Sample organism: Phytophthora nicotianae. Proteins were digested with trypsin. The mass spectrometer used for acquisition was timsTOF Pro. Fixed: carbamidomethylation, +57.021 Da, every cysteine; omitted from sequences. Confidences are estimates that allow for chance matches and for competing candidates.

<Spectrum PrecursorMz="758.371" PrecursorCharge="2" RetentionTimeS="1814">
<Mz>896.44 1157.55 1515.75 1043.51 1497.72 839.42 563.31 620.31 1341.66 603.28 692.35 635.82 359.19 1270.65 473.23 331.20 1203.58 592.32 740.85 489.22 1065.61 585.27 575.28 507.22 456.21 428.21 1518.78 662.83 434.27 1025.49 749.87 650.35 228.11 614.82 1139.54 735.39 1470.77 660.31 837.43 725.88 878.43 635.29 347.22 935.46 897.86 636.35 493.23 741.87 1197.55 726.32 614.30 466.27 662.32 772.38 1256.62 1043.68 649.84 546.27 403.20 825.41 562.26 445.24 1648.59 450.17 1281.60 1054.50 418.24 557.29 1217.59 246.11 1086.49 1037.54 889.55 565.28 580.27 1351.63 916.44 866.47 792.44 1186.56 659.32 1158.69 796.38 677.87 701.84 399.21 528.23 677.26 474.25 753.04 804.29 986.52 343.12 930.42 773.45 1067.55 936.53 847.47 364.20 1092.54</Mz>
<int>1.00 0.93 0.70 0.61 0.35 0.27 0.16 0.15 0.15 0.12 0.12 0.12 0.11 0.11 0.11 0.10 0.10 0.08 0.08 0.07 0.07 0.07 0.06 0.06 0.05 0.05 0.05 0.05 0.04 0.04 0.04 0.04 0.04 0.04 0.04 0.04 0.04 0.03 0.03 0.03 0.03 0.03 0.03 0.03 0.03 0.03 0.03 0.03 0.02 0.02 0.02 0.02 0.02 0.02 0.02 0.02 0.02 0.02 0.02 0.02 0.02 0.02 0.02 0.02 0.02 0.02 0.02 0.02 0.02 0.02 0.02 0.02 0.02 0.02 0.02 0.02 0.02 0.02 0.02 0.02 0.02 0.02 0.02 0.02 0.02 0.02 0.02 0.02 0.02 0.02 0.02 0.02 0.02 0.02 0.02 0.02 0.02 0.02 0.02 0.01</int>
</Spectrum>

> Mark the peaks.
246.11 b3, 331.20 a4, 359.19 b4, 456.21 b5-NH3, 473.23 b5, 563.31 y5, 603.28 b6-NH3, 620.31 b6, 635.82 y11 2+, 659.32 b7-H2O, 662.83 y12-NH3 2+, 692.35 y6, 749.87 precursor-NH3 2+, 839.42 y7, 878.43 y8-H2O, 896.44 y8, 1025.49 y9-H2O, 1043.51 y9, 1139.54 y10-H2O, 1157.55 y10, 1270.65 y11, 1351.63 b13-H2O

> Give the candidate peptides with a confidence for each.
1. SSAINFGFEESSIK [very strong, 99%]

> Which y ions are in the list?
y5, y6, y7, y8, y9, y10 and y11.